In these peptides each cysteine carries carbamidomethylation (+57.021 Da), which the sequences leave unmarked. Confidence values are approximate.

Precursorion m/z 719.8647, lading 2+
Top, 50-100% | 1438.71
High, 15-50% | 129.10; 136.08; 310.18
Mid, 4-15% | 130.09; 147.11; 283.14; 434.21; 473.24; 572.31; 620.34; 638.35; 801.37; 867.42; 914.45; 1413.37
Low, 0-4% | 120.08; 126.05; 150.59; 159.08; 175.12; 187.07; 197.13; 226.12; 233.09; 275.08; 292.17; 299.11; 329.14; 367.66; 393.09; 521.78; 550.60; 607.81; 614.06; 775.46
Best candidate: (pyro)-QIGDKLNDVYYK
Confidence: confident
Other contenders: none found
Precursor error: +0.6 ppm | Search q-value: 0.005 | From protein: Aminopeptidase N (M1AAP, O96935) | Organism: Plasmodium falciparum | Order not shown by the fragments: Q1-I2, G3-D4, N7-D8
Assigned peaks: 147.11 (y1) | 310.18 (y2) | 473.24 (y3) | 572.31 (y4) | 801.37 (y6) | 914.45 (y7) | 521.78 (y8++) | 607.81 (y10++) | 638.35 (b6) | 867.42 (b8) | 434.21 (b8++) | 129.10 (y1-H2O) | 130.09 (y1-NH3) | 292.17 (y2-H2O) | 620.34 (b6-H2O) | 197.13 (a2) | 1438.71 (p) | 329.14 (int NDV) | 136.08 (immonium Y)

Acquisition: Organism: Plasmodium falciparum 3D7. The study tests how inhibiting N-myristoyltransferase with IMP-1002 during schizogony affects protein myristoylation in synchronized blood-stage Plasmodium falciparum. Parasites were metabolically labelled with the myristic acid analogue YnMyr for 11 hours (34 to 45 hours post-invasion) in the presence of IMP-1002 or DMSO. Labelled proteins were click-tagged, enriched on neutravidin and quantified label-free, with 3 biological replicates each injected 3 times. Conditions of this sample: strain: 3D7; material: schizont-stage parasites (saponin-lysed infected erythrocytes); treatment: vehicle (DMSO); time: 11 hours labelling, 34 to 45 hours post-invasion; medium: RPMI 1640 with Albumax II; extract: YnMyr-labelled proteins, neutravidin enriched. Enzymatic digestion was performed using trypsin. Measurements were performed with Q Exactive as the instrument.